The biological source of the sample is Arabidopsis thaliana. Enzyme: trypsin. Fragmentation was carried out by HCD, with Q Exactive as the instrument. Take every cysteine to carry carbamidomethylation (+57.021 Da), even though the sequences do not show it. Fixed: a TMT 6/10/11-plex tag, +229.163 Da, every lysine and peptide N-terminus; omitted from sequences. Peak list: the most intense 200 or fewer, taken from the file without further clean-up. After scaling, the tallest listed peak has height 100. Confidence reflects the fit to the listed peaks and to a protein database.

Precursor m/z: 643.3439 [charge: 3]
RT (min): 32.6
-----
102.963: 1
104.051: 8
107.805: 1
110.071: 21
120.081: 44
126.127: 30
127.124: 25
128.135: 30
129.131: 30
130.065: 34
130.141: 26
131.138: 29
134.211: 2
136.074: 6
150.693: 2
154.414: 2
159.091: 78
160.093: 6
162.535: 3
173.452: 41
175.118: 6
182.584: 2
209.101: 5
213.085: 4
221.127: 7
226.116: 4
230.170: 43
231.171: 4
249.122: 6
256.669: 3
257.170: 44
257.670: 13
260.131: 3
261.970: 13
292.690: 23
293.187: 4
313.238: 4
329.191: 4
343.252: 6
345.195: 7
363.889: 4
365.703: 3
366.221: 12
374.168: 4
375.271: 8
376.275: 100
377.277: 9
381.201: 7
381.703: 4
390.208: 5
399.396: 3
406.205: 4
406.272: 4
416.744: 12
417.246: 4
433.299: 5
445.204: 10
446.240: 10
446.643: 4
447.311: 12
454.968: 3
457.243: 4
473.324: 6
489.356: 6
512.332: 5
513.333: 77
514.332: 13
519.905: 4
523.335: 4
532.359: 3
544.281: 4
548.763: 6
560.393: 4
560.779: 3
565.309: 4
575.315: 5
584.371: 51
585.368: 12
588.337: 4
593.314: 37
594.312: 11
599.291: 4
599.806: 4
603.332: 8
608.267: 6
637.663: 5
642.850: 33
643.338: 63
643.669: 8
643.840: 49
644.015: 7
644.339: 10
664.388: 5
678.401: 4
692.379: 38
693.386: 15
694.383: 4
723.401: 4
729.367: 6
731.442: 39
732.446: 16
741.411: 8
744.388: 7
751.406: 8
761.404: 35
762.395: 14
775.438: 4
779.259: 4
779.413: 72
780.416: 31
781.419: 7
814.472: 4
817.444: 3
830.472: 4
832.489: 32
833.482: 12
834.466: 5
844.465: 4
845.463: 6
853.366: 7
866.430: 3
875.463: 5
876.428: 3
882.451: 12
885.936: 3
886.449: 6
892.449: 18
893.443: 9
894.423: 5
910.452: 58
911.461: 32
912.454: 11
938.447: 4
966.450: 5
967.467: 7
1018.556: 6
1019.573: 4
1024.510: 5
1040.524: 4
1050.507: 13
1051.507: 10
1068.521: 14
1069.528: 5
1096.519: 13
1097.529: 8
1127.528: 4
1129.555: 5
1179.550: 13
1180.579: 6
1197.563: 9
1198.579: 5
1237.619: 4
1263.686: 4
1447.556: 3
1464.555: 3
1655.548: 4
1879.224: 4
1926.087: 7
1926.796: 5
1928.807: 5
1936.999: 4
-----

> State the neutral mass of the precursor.
1927.010 Da, obtained as 3 × (m/z − 1.00728).

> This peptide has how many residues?
12 residues.

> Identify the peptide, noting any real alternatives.
DTFVSMWTFAHK
Match confidence: 99%

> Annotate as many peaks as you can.
y1 376.275 | y2 513.333 | y2^2 257.170 | y3 584.371 | y3^2 292.690 | y4 731.442 | y4^2 366.221 | y5 832.489 | y5^2 416.744 | y6 1018.556 | y7^2 575.315 | b1 345.195 | b2 446.240 | b3 593.314 | b4 692.379 | b5 779.413 | b6 910.452 | b7 1096.519 | b8 1197.563 | y5-18 814.472 | b5-18 761.404 | b6-18 892.449 | b8-18 1179.550 | a3 565.309 | a4 664.388 | parent-17^3 637.663 | parent^3 643.338 | internal-AH 209.101 | internal-TF-28 221.127 | internal-TF 249.122 | immonium M 104.051 | immonium H 110.071 | immonium F 120.081 | immonium W 159.091 | whole tag 230.170 | reporter ion 126.127 | reporter ion 127.124 | reporter ion 128.135 | reporter ion 129.131 | reporter ion 130.141 | reporter ion 131.138 | immonium W iso1 160.093 | whole tag iso1 231.171 | y2^2 iso1 257.670 | y1 iso1 377.277 | y5^2 iso1 417.246 | y2 iso1 514.332 | b3 iso1 594.312 | parent^3 iso1 643.669 | b4 iso1 693.386 | y4 iso1 732.446 | b5 iso1 780.416 | b5 iso2 781.419 | b6 iso1 911.461 | b7 iso1 1097.529

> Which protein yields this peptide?
Cytosolic sulfotransferase 17 (SOT17, Q9FZ80), residues 177 to 188; the same sequence is also encoded elsewhere (other genes: 1).

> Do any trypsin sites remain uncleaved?
Missed sites: 0.

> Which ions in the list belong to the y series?
y1, y2, y3, y4, y5, y6 and y7.